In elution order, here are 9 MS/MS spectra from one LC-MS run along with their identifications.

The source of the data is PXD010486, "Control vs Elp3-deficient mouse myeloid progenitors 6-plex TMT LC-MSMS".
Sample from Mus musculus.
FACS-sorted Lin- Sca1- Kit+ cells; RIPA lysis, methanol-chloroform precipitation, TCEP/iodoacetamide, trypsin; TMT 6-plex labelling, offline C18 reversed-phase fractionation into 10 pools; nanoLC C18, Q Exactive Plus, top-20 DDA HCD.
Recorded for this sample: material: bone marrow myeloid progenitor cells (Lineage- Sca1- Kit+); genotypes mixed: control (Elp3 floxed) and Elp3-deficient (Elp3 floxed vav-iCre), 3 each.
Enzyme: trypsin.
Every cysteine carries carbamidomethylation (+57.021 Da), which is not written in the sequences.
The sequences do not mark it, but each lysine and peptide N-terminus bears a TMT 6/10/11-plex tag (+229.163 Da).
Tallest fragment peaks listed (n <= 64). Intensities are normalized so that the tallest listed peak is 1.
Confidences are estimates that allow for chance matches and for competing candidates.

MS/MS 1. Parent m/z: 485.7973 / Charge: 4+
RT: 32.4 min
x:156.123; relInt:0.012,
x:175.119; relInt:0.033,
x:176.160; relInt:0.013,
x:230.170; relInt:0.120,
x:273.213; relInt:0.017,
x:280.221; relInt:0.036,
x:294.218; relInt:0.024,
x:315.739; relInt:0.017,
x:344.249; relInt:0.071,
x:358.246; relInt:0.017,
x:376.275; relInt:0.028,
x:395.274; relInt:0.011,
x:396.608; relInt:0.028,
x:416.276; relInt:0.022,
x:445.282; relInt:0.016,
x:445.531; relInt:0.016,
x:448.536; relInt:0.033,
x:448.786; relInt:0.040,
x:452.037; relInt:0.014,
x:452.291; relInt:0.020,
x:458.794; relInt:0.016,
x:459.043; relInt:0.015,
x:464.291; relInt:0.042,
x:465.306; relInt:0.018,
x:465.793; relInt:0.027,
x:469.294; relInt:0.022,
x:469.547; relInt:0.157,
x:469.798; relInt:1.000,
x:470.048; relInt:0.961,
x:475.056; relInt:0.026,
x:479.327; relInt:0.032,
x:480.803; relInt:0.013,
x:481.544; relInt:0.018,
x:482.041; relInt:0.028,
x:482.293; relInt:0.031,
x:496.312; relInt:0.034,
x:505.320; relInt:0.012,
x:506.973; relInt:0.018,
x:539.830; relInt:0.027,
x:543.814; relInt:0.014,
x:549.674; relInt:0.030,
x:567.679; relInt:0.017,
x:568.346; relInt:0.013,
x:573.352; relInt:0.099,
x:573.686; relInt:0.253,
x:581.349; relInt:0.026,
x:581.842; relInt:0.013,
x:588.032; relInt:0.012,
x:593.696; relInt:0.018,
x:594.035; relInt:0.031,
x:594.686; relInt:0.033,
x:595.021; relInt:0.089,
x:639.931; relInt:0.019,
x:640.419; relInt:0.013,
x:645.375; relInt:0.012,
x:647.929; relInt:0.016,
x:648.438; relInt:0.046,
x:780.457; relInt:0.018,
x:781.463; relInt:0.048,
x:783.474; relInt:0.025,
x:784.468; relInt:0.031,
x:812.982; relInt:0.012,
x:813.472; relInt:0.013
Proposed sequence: KQM(+15.99)SKEEK
Estimated confidence: highly likely, 90%
Molecular formula: C73[13C]16H154N16[15N]4O24S
Source protein: DNA topoisomerase 1 (Top1, Q04750)
Peak identities:
230.170	whole tag
294.218	b1^2+
358.246	b2^2+
376.275	y1
469.798	p-CH4SO^4+
470.048	p-CH4SO^4+ 13C
481.544	p-NH3^4+
496.312	y4^2+
505.320	y2
539.830	y5^2+

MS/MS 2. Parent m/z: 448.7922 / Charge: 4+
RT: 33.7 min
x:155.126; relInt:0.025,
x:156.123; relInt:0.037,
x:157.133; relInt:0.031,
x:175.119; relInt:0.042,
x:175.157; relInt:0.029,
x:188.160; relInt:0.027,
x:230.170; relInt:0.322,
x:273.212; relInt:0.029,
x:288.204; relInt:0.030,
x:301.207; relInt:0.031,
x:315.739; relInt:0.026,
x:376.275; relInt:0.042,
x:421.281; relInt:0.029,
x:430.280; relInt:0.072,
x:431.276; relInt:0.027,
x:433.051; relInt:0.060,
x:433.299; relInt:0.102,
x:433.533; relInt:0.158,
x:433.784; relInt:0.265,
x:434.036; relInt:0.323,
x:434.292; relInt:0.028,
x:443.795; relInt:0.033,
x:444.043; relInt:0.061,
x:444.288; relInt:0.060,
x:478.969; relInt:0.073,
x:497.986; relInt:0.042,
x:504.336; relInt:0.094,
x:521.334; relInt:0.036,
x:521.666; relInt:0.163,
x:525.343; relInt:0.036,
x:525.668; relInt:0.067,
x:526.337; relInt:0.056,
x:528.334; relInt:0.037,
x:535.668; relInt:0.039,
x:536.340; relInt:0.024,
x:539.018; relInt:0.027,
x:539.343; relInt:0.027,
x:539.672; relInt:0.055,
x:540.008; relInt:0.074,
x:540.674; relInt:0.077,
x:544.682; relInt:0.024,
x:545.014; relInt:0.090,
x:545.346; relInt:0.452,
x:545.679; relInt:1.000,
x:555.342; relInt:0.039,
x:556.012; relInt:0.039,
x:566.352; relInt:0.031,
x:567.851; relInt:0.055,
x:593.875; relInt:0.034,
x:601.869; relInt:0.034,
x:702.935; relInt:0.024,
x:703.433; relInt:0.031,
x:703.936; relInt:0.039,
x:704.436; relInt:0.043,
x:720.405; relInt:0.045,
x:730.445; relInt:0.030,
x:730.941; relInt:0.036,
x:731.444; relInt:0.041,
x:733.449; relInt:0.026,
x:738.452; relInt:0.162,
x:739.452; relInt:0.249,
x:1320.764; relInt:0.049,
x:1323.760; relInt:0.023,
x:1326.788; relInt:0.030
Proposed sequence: AKGKSEAGK
Estimated confidence: highly likely, 90%
Molecular formula: C68[13C]16H146N16[15N]4O21
Source protein: High mobility group protein B2 (Hmgb2, P30681)
Peak identities:
230.170	whole tag
273.212	a1
301.207	b1
376.275	y1
430.280	b6^3+
433.299	y2
444.288	p-H2O^4+
497.986	y8^3+
504.336	y3
539.343	y6^2+
567.851	y7^2+
720.405	y5

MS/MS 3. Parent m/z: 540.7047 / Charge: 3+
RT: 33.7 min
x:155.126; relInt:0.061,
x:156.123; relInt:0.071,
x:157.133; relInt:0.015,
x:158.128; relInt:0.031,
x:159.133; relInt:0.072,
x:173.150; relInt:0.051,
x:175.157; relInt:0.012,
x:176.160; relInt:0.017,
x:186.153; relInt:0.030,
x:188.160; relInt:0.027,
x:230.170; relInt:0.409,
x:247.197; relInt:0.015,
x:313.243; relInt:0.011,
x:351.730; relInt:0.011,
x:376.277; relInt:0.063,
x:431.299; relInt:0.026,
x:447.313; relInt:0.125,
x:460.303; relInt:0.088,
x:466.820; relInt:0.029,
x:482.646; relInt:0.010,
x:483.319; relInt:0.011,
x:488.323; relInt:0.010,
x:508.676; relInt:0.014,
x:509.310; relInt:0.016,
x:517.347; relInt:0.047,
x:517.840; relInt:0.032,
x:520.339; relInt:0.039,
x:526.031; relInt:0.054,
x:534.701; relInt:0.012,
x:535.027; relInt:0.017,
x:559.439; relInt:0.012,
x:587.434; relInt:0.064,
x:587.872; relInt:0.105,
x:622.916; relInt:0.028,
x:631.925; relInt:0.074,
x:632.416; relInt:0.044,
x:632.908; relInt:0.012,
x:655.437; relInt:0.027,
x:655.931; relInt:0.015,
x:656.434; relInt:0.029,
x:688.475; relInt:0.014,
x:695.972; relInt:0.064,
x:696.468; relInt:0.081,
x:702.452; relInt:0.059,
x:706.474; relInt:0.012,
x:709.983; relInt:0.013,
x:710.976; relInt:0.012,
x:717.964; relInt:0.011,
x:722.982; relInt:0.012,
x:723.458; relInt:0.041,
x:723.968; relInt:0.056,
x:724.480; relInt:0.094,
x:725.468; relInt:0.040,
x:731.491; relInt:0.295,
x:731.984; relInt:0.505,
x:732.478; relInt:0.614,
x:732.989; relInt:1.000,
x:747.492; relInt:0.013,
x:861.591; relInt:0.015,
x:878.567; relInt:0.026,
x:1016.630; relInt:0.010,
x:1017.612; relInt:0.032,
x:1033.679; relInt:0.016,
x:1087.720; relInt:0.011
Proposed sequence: KTAGAKK
Estimated confidence: highly likely, 85%
Molecular formula: C62[13C]16H138N14[15N]4O17
Peak identities:
230.170	whole tag
376.277	y1
431.299	y4^2+
466.820	y5^2+
517.347	y6^2+
534.701	p-H2O^3+
535.027	p-NH3^3+
559.439	a1
587.434	b1
622.916	b6^2+
688.475	b2
861.591	y4
1033.679	y6

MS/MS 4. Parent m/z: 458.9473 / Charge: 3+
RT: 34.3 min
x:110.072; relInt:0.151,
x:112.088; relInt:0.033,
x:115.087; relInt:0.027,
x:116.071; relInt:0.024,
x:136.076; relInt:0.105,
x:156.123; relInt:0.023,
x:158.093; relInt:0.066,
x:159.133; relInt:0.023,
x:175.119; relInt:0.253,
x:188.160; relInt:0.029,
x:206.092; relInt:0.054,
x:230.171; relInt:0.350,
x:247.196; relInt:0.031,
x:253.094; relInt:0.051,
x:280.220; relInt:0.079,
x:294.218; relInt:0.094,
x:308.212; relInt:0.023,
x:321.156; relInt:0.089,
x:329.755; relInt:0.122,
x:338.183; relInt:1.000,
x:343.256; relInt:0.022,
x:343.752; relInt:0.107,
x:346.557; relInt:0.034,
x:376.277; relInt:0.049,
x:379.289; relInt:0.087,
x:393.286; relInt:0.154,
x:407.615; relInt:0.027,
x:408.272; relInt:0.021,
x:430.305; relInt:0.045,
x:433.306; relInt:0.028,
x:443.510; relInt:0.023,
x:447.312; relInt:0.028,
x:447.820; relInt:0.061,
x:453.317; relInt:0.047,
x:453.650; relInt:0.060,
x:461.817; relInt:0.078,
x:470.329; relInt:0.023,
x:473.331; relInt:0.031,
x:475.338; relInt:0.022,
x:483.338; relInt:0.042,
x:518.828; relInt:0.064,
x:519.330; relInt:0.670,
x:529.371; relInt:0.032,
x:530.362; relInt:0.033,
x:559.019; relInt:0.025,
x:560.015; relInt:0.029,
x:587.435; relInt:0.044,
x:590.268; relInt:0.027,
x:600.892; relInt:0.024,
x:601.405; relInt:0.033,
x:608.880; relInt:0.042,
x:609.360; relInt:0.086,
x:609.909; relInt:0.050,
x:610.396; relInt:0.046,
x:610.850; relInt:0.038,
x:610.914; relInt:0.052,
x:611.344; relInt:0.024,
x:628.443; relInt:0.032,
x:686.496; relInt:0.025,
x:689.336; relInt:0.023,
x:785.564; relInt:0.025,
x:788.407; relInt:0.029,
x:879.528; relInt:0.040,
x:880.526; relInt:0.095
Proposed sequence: KVVHDYR
Estimated confidence: almost certain, 99%
Molecular formula: C57[13C]8H105N15[15N]2O15
Source protein: Sideroflexin-1 (Sfxn1, Q99JR1)
Peak identities:
110.072	imm. H
112.088	imm. R-NH3
136.076	imm. Y
158.093	y1-NH3
175.119	y1
230.171	whole tag
253.094	internal-HD
294.218	b1^2+
321.156	y2-NH3
338.183	y2
343.752	b2^2+
393.286	b3^2+
461.817	b4^2+
519.330	b5^2+
590.268	y4
686.496	b2
689.336	y5
785.564	b3
788.407	y6

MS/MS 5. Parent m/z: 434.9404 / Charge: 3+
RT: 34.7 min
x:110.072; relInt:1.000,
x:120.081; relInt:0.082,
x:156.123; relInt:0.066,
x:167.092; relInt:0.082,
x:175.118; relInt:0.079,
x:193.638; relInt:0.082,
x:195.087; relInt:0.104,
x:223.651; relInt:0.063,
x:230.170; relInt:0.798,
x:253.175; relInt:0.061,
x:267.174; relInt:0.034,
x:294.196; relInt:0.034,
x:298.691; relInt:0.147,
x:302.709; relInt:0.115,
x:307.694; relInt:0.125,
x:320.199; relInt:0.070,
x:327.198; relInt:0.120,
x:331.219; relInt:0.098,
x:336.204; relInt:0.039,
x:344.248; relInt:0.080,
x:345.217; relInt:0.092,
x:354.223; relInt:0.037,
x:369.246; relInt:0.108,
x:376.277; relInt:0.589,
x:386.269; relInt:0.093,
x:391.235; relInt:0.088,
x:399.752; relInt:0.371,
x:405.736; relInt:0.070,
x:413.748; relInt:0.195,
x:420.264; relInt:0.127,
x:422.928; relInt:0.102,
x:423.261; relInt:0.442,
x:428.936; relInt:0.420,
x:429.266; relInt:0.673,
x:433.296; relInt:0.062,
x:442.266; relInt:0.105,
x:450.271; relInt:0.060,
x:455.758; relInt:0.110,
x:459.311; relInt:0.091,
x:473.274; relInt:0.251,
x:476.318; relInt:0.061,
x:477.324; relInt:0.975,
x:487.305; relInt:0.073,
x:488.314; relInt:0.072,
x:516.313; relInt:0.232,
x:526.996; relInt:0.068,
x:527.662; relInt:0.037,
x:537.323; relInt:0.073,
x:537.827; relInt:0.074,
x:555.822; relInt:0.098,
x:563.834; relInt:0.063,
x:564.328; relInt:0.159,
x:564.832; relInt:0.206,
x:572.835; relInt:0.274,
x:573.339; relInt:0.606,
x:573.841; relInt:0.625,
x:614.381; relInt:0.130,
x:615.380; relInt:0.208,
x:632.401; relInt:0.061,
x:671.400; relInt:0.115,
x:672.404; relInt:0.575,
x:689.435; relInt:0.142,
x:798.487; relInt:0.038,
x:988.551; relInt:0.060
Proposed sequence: RFVGHTK
Estimated confidence: almost certain, 99%
Molecular formula: C54[13C]8H101N15[15N]2O13
Source protein: Small ribosomal subunit protein RACK1 (Rack1, P68040)
Peak identities:
110.072	imm. H
120.081	imm. F
167.092	internal-GH-CO
193.638	b1^2+
195.087	internal-GH
230.170	whole tag
267.174	b2^2+
298.691	y3-H2O^2+
307.694	y3^2+
327.198	y4-H2O^2+
336.204	y4^2+
345.217	b4^2+
376.277	y1
386.269	b1
413.748	b5^2+
428.936	p-H2O^3+
429.266	p-NH3^3+
450.271	y6-H2O^2+
455.758	b6-NH3^2+
459.311	y2-H2O
477.324	y2
516.313	b2-NH3
614.381	y3
615.380	b3-NH3
632.401	b3
671.400	y4
672.404	b4-NH3
689.435	b4

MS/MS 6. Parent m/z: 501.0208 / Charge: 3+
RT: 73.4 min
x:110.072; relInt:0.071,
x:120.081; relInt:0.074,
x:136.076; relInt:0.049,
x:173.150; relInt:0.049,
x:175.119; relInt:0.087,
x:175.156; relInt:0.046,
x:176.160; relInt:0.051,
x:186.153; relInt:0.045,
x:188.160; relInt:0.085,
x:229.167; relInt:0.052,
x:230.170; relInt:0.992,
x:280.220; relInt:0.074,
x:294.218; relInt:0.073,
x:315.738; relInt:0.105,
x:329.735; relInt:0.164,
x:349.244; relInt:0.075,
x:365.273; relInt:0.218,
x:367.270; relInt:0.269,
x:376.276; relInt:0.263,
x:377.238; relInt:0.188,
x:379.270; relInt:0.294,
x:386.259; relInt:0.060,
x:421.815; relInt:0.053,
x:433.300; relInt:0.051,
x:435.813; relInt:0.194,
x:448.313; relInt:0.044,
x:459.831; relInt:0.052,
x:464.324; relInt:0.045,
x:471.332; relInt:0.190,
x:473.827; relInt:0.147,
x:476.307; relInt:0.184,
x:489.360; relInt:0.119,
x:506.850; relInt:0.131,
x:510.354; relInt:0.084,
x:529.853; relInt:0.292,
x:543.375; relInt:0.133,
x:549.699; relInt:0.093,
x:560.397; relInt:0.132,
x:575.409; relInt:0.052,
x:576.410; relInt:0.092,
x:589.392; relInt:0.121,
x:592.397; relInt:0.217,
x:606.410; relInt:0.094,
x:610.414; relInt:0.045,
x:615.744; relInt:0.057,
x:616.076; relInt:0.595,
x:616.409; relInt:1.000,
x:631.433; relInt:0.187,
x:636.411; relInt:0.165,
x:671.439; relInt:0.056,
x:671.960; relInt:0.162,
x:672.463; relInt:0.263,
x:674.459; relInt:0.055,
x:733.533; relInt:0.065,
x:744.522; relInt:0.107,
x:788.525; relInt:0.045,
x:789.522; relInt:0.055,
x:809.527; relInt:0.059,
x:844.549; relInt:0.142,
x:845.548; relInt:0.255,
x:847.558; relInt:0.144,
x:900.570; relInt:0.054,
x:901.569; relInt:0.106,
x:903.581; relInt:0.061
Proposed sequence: KAVLAALK
Estimated confidence: almost certain, 99%
Molecular formula: C62[13C]12H132N13[15N]3O15
Source protein: Valine--tRNA ligase (Vars1, Q9Z1Q9)
Peak identities:
230.170	whole tag
294.218	b1^2+
329.735	b2^2+
376.276	y1
379.270	b3^2+
435.813	b4^2+
471.332	b5^2+
489.360	y2
506.850	b6^2+
543.375	y3-NH3
560.397	y3
631.433	y4
744.522	y5

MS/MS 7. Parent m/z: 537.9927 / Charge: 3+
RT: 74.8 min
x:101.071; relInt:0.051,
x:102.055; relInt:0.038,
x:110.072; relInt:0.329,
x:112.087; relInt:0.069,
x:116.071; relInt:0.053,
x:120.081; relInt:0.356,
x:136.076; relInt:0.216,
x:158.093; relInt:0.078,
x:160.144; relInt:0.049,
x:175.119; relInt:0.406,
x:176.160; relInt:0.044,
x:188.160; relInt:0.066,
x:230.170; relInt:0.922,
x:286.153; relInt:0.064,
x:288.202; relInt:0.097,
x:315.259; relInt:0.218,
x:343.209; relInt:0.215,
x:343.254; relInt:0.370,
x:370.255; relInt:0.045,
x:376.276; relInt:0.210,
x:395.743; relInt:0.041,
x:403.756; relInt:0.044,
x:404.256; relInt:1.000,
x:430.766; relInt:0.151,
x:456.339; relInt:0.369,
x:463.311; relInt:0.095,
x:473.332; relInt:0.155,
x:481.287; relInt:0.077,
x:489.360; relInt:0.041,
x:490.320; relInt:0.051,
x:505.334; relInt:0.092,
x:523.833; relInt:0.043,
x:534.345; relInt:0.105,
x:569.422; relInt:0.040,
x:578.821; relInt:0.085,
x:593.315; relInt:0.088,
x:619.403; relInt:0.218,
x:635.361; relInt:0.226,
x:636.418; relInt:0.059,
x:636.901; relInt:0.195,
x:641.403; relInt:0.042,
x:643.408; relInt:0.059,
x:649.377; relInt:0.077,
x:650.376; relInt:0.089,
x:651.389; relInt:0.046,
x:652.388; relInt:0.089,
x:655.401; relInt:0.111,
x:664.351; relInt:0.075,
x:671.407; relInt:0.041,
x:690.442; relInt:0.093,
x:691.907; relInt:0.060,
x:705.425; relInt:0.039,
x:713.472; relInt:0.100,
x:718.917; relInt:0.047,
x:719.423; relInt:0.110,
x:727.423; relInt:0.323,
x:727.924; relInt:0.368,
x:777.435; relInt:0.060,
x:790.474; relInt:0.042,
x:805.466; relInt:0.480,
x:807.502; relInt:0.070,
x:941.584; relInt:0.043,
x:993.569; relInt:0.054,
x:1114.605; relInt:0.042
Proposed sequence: ILYADFKQR
Estimated confidence: almost certain, 99%
Molecular formula: C70[13C]8H124N16[15N]2O18
Peak identities:
101.071	imm. Q
112.087	imm. R-NH3
120.081	imm. F
136.076	imm. Y
158.093	y1-NH3
175.119	y1
230.170	whole tag
286.153	y2-NH3
315.259	a1
343.254	b1
395.743	y4-NH3^2+
404.256	y4^2+
456.339	b2
505.334	internal-FK
578.821	y7^2+
619.403	b3
635.361	y8^2+
643.408	y3-NH3
655.401	b7^2+
690.442	b4
719.423	b8^2+
790.474	y4-NH3
805.466	b5
807.502	y4
993.569	y6

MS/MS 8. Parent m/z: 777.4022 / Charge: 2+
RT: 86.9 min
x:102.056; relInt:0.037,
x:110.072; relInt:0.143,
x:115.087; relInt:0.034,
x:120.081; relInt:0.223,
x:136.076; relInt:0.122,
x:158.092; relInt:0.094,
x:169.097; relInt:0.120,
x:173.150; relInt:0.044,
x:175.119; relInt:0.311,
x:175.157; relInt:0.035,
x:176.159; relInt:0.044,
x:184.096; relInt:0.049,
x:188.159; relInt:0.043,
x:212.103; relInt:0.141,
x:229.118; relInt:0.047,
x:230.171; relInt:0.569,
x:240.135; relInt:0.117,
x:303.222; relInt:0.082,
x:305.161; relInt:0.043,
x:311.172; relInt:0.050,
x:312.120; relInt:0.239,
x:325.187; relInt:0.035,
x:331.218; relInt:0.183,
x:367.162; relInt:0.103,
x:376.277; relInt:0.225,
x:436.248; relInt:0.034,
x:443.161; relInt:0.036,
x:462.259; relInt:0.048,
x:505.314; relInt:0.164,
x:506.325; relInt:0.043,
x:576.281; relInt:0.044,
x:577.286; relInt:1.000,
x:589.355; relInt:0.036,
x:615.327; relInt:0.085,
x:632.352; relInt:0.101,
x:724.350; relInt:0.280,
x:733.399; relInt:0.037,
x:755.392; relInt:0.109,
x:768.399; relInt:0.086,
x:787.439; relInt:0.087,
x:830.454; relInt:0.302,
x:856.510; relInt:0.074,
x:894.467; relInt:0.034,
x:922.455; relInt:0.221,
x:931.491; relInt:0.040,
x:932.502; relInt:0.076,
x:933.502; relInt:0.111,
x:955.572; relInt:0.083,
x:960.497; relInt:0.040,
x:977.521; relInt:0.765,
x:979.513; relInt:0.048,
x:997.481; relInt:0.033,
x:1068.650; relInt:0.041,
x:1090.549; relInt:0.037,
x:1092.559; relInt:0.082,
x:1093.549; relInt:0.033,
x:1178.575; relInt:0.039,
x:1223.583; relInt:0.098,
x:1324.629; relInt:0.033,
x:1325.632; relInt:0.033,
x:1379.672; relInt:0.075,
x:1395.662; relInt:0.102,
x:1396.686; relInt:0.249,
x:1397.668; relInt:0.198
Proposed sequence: TMDFPTPAAAFR
Estimated confidence: almost certain, 99%
Molecular formula: C68[13C]4H109N16[15N]O19S
Source protein: NFU1 iron-sulfur cluster scaffold homolog, mitochondrial (Nfu1, Q9QZ23)
Peak identities:
120.081	imm. F
158.092	y1-NH3
169.097	internal-PA
175.119	y1
230.171	whole tag
240.135	internal-PAA
303.222	a1
305.161	y2-NH3
311.172	internal-PAAA
331.218	b1
462.259	b2
577.286	b3
615.327	y6-NH3
632.352	y6
724.350	b4
733.399	y7
768.399	p-H2O^2+
830.454	y8
922.455	b6
960.497	y9-NH3
977.521	y9
1090.549	b8
1223.583	y11

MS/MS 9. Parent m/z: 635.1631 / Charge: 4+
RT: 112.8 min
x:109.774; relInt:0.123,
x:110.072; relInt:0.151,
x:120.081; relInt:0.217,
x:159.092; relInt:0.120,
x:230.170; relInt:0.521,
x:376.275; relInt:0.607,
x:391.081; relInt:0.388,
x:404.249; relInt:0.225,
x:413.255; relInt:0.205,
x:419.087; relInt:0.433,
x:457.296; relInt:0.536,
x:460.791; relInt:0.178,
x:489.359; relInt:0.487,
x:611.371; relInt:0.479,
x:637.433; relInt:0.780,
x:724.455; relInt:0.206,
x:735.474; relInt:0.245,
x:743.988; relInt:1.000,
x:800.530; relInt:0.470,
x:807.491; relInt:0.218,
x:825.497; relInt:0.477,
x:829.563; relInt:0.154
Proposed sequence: NIPGITLLNVSKLNILK
Estimated confidence: almost certain, 99%
Molecular formula: C109[13C]12H212N25[15N]3O29
Source protein: Large ribosomal subunit protein uL4 (Rpl4, Q9D8E6)
Peak identities:
230.170	whole tag
376.275	y1
457.296	b2
489.359	y2
611.371	b4
637.433	y7^2+
724.455	b5
735.474	y9-NH3^2+
743.988	y9^2+
800.530	y10^2+
807.491	b6-H2O
825.497	b6
829.563	y5